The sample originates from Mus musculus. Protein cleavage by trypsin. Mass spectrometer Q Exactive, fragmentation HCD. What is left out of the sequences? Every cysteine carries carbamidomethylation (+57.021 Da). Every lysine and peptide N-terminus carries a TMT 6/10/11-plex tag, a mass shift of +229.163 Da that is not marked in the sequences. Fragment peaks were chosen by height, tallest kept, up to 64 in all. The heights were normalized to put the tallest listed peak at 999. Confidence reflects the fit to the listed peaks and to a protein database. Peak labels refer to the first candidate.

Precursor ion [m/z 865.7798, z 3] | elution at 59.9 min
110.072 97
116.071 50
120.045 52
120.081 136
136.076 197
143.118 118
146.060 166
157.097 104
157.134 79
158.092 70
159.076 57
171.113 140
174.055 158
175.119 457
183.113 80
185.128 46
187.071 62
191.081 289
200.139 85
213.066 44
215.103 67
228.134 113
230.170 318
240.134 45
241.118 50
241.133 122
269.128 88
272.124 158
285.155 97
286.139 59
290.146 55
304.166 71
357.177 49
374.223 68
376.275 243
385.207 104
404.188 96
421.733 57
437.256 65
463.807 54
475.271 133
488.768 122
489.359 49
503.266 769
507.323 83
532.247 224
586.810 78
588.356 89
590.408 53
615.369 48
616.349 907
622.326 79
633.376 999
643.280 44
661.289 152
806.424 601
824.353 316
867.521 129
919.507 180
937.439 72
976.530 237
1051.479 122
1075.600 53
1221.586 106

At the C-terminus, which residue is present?
R (arginine).

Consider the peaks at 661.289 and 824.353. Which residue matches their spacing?
A gap of 163.064 fits tyrosine (Y), residue mass 163.063.

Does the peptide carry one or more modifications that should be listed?
Yes. The peptide carries the following: oxidation to kynurenine on W5.

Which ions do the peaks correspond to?
136.076 is Imm-Y | 143.118 is int LG-CO | 157.097 is int GV | 157.134 is int AL-CO | 158.092 is y1-NH3 | 159.076 is int DA-CO | 171.113 is int LG | 175.119 is y1 | 185.128 is int AL | 187.071 is int DA | 200.139 is int LN-CO | 215.103 is int VD | 228.134 is int LN | 230.170 is whole tag | 272.124 is int GVD | 285.155 is int GLN | 286.139 is int VDA | 290.146 is y2 | 304.166 is int LW[Trp->Kynurenin] | 357.177 is int DALG | 374.223 is b2 | 385.207 is int LGVD | 404.188 is y3 | 475.271 is a3 | 503.266 is b3 | 532.247 is y4 | 588.356 is a4 | 616.349 is b4 | 643.280 is y5-H2O | 661.289 is y5 | 806.424 is b5 | 824.353 is y6 | 919.507 is b6 | 937.439 is y7 | 976.530 is b7 | 1051.479 is y8 | 1075.600 is b8 | 1221.586 is y10

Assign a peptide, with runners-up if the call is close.
1) GSELW[Trp->Kynurenin]LGVDALGLNIYEQNDR (confidence 0.90)

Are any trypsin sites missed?
It has none.

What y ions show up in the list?
y1, y2, y3, y4, y5, y6, y7, y8 and y10.